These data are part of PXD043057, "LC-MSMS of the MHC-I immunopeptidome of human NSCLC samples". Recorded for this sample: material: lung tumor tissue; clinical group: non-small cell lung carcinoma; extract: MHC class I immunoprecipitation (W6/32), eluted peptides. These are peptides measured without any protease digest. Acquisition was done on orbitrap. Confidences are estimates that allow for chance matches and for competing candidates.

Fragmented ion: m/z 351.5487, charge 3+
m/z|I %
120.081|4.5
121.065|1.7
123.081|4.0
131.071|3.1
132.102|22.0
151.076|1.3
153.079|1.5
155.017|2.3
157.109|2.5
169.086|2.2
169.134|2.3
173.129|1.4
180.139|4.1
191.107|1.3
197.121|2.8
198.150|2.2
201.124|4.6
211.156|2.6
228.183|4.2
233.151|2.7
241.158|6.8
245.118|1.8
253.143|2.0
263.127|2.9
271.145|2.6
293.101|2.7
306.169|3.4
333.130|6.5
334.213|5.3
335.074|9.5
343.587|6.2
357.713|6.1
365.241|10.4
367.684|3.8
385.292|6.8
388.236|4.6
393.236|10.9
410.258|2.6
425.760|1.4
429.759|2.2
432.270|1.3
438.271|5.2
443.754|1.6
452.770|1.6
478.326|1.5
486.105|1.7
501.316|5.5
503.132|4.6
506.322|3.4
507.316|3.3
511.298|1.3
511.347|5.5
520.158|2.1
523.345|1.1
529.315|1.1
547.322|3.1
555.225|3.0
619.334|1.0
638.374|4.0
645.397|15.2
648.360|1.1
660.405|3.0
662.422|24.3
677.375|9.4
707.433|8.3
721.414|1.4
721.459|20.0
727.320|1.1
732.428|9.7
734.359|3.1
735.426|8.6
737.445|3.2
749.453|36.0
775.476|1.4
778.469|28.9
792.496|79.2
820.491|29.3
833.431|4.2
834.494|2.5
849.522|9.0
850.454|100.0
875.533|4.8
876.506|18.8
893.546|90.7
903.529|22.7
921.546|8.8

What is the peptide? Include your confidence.
RVHLRSATL
ID confidence: 99%

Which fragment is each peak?
132.10 is y1, 233.15 is y2, 547.32 is y5, 660.41 is y6, 393.24 is b3, 197.12 is b3^2, 506.32 is b4, 662.42 is b5, 749.45 is b6, 820.49 is b7, 921.55 is b8, 529.32 is y5-H2O, 645.40 is b5-NH3, 732.43 is b6-NH3, 903.53 is b8-H2O, 228.18 is a2, 365.24 is a3, 478.33 is a4, 721.46 is a6, 792.50 is a7, 893.55 is a8

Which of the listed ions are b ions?
b3, b4, b5, b6, b7 and b8.

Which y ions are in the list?
y1, y2, y5 and y6.

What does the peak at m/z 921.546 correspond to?
Peak m/z 921.546 -> b8: the first 8 residues (RVHLRSAT), charge 1+.

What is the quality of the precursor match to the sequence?
The expected m/z is 351.5490, making the error -0.7 ppm.